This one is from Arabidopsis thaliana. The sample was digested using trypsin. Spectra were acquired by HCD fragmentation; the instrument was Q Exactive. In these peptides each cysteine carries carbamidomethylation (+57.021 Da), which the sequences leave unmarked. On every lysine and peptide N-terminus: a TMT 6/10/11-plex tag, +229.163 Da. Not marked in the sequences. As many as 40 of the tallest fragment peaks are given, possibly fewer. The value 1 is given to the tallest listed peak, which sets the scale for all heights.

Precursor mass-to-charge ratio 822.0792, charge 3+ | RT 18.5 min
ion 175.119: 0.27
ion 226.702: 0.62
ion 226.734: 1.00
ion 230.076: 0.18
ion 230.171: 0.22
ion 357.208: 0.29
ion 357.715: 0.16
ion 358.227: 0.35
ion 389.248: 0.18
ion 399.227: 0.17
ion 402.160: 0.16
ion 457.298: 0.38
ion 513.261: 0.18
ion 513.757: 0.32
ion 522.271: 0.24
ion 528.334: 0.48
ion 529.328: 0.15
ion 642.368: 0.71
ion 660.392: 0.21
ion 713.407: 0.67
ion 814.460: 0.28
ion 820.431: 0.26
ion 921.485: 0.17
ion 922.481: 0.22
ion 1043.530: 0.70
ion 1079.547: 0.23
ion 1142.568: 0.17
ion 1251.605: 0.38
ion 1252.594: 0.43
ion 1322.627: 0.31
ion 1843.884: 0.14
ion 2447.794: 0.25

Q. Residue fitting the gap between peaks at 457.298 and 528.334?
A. The peaks are 71.036 apart, matching alanine (A) with residue mass 71.037.

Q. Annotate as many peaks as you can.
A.
mz,ion
642.368,b4+
1043.530,b8+
713.407,b5+
528.334,b3+
1252.594,y12+ isotope
457.298,b2+
1251.605,y12+
358.227,b1+
1322.627,y13+
814.460,b6+
175.119,y1+
820.431,y7+
1079.547,y10+
230.171,whole tag
660.392,y6+
230.076,int. ND
389.248,y3+
921.485,y8+
402.160,int. ATND
529.328,b3+ isotope

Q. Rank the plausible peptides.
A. QVANATNDVAGDGTTCATVLTR
Chance of being right: 99%

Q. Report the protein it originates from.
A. Chaperonin CPN60, mitochondrial (CPN60, P29197), residues 106 to 127; the same sequence is also encoded elsewhere (other genes: 4).